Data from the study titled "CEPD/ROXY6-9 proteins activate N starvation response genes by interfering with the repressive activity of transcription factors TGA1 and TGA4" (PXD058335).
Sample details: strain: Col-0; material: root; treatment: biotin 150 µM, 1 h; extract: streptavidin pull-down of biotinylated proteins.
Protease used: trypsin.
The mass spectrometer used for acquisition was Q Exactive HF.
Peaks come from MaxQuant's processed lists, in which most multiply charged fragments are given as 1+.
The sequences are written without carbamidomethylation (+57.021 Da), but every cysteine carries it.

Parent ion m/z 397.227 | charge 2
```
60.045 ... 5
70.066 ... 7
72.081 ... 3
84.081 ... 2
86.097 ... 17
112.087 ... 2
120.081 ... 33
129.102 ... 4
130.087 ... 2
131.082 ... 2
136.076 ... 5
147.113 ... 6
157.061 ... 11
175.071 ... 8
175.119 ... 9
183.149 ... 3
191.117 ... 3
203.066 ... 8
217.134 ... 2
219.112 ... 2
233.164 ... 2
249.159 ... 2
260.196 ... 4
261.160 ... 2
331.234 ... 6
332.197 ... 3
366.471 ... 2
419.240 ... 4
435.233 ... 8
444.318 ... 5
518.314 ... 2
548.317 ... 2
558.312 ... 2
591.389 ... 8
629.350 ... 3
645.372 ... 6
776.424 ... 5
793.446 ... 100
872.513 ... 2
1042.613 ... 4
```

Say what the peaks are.
147.113 -> y1+ +K | 260.196 -> y2+ +L | 331.234 -> y3+ +A | 444.318 -> y4+ +L | 591.389 -> y5+ +F | 203.066 -> b2+ +SD | 129.102 -> y1-H2O+ | 130.087 -> y1-NH3+ | 60.045 -> a1+ | 175.071 -> a2+ | 793.446 -> precursor+ | 332.197 -> internal-FLA | 84.081 -> immonium K-NH3 | 86.097 -> immonium L/I | 120.081 -> immonium F

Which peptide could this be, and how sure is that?
SDFLALK - 0.99